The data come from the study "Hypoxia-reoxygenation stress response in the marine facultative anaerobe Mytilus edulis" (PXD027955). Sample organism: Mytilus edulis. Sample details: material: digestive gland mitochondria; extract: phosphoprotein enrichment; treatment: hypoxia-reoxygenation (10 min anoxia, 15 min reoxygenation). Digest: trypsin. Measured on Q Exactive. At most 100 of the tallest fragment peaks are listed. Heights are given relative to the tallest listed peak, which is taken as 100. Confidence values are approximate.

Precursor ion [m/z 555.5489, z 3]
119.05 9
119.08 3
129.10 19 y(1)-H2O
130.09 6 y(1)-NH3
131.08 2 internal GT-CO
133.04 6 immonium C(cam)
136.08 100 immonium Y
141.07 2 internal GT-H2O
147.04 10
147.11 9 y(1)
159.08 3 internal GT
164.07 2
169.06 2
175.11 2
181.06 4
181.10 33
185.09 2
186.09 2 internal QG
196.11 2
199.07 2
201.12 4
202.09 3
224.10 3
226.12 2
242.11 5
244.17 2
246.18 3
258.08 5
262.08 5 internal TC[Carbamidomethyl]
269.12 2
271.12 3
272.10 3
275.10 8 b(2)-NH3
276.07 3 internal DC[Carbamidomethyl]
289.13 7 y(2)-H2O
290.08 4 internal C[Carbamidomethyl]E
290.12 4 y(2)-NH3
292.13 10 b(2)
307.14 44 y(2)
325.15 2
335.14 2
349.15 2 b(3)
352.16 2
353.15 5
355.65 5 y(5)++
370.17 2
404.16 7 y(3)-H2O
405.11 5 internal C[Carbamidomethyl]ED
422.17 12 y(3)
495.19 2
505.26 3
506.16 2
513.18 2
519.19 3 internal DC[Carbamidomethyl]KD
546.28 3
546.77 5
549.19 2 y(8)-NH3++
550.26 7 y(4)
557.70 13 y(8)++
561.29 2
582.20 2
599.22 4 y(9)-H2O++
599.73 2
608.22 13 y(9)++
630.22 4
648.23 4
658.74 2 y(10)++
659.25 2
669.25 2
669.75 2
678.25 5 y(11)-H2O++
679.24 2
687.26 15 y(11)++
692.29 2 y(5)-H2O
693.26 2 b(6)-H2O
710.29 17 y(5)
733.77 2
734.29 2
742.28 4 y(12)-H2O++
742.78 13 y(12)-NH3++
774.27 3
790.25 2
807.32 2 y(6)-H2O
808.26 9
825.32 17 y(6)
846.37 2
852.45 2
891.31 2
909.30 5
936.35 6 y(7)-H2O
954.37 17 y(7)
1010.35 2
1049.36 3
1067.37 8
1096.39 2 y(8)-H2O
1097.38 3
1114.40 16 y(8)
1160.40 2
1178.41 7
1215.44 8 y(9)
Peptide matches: {"YQGTTC[Carbamidomethyl]EDC[Carbamidomethyl]KDC[Carbamidomethyl]K": "99%"}
PTMs: carbamidomethylation on C6, carbamidomethylation on C9 and carbamidomethylation on C12 | Chemical formula: C64H101N19O27S3 | Monoisotopic mass: 1663.6276 Da | Error: -1.7 ppm | Matched intensity: 68% | Bonds covered: 11 of 12 | Observed mass: 1663.625 Da | Stretches of unproven order: Y1-Q2